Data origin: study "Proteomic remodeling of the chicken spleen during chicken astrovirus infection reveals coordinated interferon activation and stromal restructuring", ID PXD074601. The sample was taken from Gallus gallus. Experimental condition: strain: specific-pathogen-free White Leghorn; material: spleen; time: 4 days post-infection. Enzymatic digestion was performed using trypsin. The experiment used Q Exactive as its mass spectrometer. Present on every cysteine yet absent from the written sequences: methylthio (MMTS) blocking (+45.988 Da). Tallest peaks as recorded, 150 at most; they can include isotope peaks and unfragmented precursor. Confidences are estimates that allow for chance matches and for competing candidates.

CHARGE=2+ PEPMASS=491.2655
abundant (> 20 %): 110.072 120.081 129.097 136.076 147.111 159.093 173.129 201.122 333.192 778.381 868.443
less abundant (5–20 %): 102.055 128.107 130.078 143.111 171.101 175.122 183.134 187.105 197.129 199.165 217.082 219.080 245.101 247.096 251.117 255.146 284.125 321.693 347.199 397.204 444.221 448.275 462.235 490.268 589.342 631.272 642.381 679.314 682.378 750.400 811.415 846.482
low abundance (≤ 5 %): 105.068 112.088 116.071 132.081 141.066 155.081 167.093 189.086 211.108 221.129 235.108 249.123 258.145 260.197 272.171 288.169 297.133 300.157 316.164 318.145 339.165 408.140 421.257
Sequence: IGESFTSLK
Confidence: very likely
Competing matches: none close
PTMs: none
Formula: C44H72N10O15
Matched intensity: 19%
Bond coverage: 6 of 8
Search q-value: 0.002
Taxon: Gallus gallus
Neutral mass: 980.516 Da
Ion assignments: y8 868.443 | imm F 120.081 | y1 147.111 | imm E 102.055 | y6 682.378 | y4 448.275 | y7 811.415 | y7-H2O++ 397.204 | y2 260.197 | b3 300.157